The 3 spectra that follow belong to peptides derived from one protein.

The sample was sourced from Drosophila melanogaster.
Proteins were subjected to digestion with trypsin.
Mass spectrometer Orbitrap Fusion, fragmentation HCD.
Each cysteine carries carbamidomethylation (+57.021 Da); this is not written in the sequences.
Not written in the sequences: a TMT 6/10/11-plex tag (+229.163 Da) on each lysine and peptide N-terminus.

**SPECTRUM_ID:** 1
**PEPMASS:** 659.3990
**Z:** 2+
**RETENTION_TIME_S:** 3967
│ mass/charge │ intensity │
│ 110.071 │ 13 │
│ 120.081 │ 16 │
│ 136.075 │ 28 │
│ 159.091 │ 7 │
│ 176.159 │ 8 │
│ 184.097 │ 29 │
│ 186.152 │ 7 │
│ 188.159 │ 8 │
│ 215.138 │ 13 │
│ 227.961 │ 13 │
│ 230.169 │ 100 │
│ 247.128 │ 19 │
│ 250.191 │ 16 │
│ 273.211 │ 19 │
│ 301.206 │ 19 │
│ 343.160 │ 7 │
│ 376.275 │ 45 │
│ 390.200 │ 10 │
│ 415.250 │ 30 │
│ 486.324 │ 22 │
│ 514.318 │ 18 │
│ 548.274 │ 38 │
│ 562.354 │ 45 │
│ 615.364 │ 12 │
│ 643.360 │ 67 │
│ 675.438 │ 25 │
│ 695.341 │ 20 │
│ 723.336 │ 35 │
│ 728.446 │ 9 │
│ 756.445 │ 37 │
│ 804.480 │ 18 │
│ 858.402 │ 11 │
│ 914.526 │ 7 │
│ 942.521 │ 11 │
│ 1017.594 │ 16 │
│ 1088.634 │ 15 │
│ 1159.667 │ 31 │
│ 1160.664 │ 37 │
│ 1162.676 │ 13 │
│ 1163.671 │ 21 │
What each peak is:
y1 376.275
y2 562.354
y3 675.438
y4 804.480
y6 1017.594
b1 301.206
b2 415.250
b3 514.318
b4 643.360
b5 756.445
b6 942.521
a1 273.211
a3 486.324
a4 615.364
a5 728.446
a6 914.526
internal-NVE 343.160
imm. W 159.091
intact tag 230.169
Possible peptides:
- ANVELWK (confidence 99%)

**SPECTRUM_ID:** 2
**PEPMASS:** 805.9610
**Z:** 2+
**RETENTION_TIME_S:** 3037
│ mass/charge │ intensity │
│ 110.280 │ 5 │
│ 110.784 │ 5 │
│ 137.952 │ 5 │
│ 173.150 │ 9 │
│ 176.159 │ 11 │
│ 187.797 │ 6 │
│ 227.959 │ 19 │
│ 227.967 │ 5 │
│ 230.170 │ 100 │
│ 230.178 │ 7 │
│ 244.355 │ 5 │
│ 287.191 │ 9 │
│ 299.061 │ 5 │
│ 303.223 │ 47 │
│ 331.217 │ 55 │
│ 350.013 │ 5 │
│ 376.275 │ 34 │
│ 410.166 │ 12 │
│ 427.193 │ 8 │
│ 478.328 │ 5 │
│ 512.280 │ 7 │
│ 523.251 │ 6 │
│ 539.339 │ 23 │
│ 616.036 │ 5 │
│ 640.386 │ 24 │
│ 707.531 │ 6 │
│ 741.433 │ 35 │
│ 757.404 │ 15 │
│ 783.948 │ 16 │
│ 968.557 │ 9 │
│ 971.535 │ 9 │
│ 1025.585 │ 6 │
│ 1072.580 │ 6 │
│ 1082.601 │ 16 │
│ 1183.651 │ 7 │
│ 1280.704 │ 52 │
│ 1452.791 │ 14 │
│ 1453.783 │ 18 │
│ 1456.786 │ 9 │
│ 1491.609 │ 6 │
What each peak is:
y1 376.275
y2 539.339
y3 640.386
y4 741.433
y6 968.557
y7 1025.585
y8 1082.601
y9 1183.651
y10 1280.704
b1 331.217
b6 757.404
b8 971.535
b9 1072.580
a1 303.223
internal-PTGGN 427.193
intact tag 230.170
Possible peptides:
- TPTGGNITTYK (confidence 99%)

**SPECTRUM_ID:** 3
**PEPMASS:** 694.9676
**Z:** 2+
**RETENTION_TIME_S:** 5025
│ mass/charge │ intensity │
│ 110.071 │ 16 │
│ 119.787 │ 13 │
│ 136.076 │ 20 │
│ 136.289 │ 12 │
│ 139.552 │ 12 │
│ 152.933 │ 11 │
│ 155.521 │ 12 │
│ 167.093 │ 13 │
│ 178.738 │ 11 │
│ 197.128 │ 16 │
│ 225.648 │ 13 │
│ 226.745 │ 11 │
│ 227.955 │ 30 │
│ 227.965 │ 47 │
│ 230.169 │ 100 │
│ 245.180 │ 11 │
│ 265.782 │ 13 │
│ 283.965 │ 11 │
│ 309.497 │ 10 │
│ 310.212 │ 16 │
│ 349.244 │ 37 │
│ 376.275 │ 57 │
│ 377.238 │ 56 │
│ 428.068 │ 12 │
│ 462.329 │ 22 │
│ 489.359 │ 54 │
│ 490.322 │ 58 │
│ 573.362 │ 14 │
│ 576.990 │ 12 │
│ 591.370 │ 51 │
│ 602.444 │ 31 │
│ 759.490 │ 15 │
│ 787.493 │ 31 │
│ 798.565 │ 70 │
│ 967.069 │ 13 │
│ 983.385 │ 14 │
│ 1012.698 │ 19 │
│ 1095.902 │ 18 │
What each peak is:
y1 376.275
y2 489.359
y3 602.444
y5 798.565
y7 1012.698
b1 377.238
b2 490.322
b3 591.370
b5 787.493
b3-H2O 573.362
a1 349.244
a2 462.329
internal-PV 197.128
internal-PVI 310.212
intact tag 230.169
Possible peptides:
- FLTPVILK (confidence 99%)

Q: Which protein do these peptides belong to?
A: Proteasome-associated protein ECM29 homolog (CG8858, Q9V677).